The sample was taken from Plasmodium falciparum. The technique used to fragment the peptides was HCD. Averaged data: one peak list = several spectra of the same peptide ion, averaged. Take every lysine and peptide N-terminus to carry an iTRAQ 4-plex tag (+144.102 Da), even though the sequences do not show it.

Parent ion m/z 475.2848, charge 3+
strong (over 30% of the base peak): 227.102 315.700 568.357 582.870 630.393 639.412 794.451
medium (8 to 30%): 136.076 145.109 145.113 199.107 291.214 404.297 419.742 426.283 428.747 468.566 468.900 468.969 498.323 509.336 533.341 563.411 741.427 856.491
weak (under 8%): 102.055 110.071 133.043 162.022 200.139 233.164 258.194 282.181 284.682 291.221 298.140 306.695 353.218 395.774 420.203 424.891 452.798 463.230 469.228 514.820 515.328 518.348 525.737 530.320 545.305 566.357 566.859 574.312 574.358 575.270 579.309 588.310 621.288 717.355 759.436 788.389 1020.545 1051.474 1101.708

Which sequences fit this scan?
APIAAPEPELK
P(correct): 0.99

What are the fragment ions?
imm. E 102.055; cleaved tag 145.109; PE-CO internal 199.107; PE internal 227.102; PIA internal 282.181; y(1) 291.214; APE internal 298.140; y(4)-H2O++ 306.695; y(4)++ 315.700; PIAA internal 353.218; y(2) 404.297; y(6)-H2O++ 419.742; b(3) 426.283; y(6)++ 428.747; EPEL internal 469.228; y(3)-H2O 515.328; y(3) 533.341; b(5) 568.357; PIAAPE internal 579.309; y(4) 630.393; y(5)-H2O 741.427; y(5) 759.436; b(7) 794.451; y(6) 856.491; b(9) 1020.545

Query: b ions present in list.
b3, b5, b7 and b9.